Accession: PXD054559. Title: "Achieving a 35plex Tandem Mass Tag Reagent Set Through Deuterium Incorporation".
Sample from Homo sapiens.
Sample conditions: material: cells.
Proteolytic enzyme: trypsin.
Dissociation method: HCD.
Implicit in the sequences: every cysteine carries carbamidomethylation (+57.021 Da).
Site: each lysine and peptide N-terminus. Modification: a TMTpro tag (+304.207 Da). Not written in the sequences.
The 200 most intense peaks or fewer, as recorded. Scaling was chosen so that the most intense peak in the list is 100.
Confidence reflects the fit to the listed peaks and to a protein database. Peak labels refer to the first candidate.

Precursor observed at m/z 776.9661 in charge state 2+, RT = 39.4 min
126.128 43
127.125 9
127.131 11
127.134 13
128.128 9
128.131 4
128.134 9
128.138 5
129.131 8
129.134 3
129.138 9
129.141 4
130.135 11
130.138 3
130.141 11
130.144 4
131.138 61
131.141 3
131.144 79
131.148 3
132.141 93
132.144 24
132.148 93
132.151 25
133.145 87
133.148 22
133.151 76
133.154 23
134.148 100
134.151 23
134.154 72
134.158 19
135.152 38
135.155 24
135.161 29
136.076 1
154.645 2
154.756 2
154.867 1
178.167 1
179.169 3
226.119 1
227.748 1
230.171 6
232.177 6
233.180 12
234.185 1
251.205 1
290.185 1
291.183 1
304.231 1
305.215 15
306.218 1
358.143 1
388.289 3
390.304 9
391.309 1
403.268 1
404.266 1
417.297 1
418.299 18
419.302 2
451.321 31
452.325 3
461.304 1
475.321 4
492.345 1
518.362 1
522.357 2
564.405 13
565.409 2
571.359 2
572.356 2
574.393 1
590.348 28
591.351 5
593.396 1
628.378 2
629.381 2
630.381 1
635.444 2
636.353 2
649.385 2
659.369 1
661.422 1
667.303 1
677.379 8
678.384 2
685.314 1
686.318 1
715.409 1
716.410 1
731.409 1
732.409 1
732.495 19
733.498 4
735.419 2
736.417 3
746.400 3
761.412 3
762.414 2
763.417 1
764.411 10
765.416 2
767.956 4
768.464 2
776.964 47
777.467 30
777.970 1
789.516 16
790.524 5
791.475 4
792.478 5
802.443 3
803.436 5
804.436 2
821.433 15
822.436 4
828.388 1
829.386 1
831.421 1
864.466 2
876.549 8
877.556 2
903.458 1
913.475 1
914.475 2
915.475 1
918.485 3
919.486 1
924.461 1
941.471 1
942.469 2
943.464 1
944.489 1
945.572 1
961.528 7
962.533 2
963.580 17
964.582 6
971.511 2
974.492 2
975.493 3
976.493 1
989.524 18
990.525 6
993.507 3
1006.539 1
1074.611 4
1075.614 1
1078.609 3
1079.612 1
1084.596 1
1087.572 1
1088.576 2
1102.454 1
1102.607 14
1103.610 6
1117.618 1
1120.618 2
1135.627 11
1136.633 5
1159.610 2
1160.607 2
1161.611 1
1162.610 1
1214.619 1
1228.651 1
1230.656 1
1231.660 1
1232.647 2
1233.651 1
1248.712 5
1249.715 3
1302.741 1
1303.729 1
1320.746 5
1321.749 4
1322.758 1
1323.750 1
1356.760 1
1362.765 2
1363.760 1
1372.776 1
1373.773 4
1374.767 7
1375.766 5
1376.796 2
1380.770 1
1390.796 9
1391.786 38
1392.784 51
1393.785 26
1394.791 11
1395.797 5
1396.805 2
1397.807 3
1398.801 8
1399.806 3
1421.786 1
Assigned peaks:
451.321  y1
564.405  y2
635.444  y3
732.495  y4
789.516  y5
876.549  y6
963.580  y7
1078.609  y8
1135.627  y9
418.299  b1
475.321  b2
590.348  b3
677.379  b4
764.411  b5
821.433  b6
918.485  b7
989.524  b8
1102.607  b9
945.572  y7-18
1117.618  y9-18
659.369  b4-18
746.400  b5-18
971.511  b8-18
1084.596  b9-18
390.304  a1
649.385  a4
736.417  a5
961.528  a8
1074.611  a9
767.956  precursor-18(2+)
776.964  precursor(2+)
226.119  int GPA
305.215  tag ion
126.128  reporter
127.125  reporter
127.131  reporter
127.134  reporter
128.128  reporter
128.131  reporter
128.134  reporter
128.138  reporter
129.131  reporter
129.134  reporter
129.138  reporter
129.141  reporter
130.135  reporter
130.138  reporter
130.141  reporter
130.144  reporter
131.138  reporter
131.141  reporter
131.144  reporter
131.148  reporter
132.141  reporter
132.144  reporter
132.148  reporter
132.151  reporter
133.145  reporter
133.148  reporter
133.151  reporter
133.154  reporter
134.148  reporter
134.151  reporter
134.154  reporter
134.158  reporter
135.152  reporter
135.155  reporter
135.161  reporter
306.218  tag ion isotope
391.309  a1 isotope
419.302  b1 isotope
452.325  y1 isotope
565.409  y2 isotope
591.351  b3 isotope
678.384  b4 isotope
733.498  y4 isotope
765.416  b5 isotope
768.464  precursor-18(2+) isotope
777.467  precursor(2+) isotope
777.970  precursor(2+) 2nd isotope
790.524  y5 isotope
822.436  b6 isotope
877.556  y6 isotope
919.486  b7 isotope
962.533  a8 isotope
964.582  y7 isotope
990.525  b8 isotope
1075.614  a9 isotope
1079.612  y8 isotope
1103.610  b9 isotope
1136.633  y9 isotope
Putative peptide: LGDSSGPALK
Posterior probability: 0.99
Competing matches: none close
Modifications: only the fixed ones | Calculated monoisotopic mass: 1551.9118 Da | Matched intensity: 81% | Bonds covered: 9 of 9 | Protein: Septin-9 (SEPTIN9, Q9UHD8) | Residues: 19-28 | Precursor neutral mass: 1551.918 Da